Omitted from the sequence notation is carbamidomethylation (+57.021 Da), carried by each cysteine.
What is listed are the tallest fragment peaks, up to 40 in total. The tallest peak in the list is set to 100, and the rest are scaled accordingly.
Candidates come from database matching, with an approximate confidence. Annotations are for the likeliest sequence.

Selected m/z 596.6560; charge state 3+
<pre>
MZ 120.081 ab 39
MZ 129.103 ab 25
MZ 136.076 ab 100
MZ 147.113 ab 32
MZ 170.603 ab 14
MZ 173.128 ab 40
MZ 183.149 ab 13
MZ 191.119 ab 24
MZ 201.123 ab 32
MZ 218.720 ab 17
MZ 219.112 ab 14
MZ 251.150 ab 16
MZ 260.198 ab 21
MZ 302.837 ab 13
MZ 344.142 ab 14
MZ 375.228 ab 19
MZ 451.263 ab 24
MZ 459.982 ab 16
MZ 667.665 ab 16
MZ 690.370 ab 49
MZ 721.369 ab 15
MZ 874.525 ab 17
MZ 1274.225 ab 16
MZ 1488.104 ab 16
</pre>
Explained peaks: 147.113 -> y1; 260.198 -> y2; 375.228 -> y3; 690.370 -> y6; 201.123 -> b2; 451.263 -> b4; 129.103 -> y1-H2O; 173.128 -> a2; 251.150 -> internal LH; 136.076 -> Imm-Y
Ranked matches:
  SLLHLSGYQVSLDDLK | probable, 90%
Mods: none
Precursor error: -0.2 ppm
Explained intensity: 60%
Bond coverage: 6 of 15
Residues the ladder does not order: S1-L2, L3-H4, L5-V10, S11-D13

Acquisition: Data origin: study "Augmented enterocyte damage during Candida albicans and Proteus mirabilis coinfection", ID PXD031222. Organisms in this study: Candida albicans and Proteus mirabilis HI4320. Conditions of this sample: strain: HI4320; medium: KBM cell culture medium; treatment: none (unconditioned medium); time: 5 h. Proteins were digested with trypsin. The spectra were recorded on Q Exactive HF.